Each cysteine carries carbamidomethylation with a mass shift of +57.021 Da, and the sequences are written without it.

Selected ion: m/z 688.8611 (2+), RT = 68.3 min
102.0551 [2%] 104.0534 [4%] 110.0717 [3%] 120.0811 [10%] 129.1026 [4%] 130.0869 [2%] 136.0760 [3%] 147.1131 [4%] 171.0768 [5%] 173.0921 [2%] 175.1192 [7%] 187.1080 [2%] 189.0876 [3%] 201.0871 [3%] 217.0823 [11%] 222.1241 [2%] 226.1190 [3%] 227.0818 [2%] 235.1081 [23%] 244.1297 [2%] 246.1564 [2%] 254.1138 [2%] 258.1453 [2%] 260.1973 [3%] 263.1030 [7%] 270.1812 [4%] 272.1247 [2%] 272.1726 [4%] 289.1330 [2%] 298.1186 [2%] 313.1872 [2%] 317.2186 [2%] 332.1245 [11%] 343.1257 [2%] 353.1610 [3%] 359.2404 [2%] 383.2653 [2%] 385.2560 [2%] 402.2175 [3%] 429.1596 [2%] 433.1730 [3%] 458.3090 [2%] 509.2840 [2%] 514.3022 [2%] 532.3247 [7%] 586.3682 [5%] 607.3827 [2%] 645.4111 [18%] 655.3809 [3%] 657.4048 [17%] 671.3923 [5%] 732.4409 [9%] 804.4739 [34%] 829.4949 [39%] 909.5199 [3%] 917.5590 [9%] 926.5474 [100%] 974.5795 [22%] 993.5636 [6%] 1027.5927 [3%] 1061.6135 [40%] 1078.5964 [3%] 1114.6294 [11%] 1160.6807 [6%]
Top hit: DFSTPPSIFLPR 90%
Elemental formula: C65H97N15O18
Precursor mass error: -4.3 ppm
Intensity explained: 53%
Source protein: Carbohydrate kinase, FGGY family protein (FUT82_04330, A0A0B7GVZ8)
Protein positions: 95-106
Stretches of unproven order: D1-F2
Peak assignments: imm(F) at 120.08, internal ST-H2O at 171.08, y1 at 175.12, internal ST at 189.09, a2 at 235.11, b2 at 263.10, y2 at 272.17, b3-H2O at 332.12, y3 at 385.26, b4-H2O at 433.17, y9^2 at 514.30, y4 at 532.32, y5 at 645.41, internal PPSIFL at 655.38, y6 at 732.44, y7 at 829.49, y8-NH3 at 909.52, y8 at 926.55, y9 at 1027.59, y10 at 1114.63
Probably co-isolated: TDVSGLFAQVIAR (2+, m/z 688.88): b2 at 217.08, y2 at 246.16, y3 at 359.24, y4 at 458.31, y5 at 586.37, y6 at 657.40, y7 at 804.47, y8 at 917.56, y9 at 974.58, y10 at 1061.61, y11 at 1160.68

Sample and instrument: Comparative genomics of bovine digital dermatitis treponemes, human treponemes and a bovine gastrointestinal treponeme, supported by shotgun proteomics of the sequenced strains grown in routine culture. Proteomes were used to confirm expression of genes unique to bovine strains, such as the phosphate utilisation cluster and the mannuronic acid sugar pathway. Sample conditions: organism: Treponema phagedenis; material: cell pellet. Proteins were subjected to digestion with trypsin. Mass spectrometer: Q Exactive.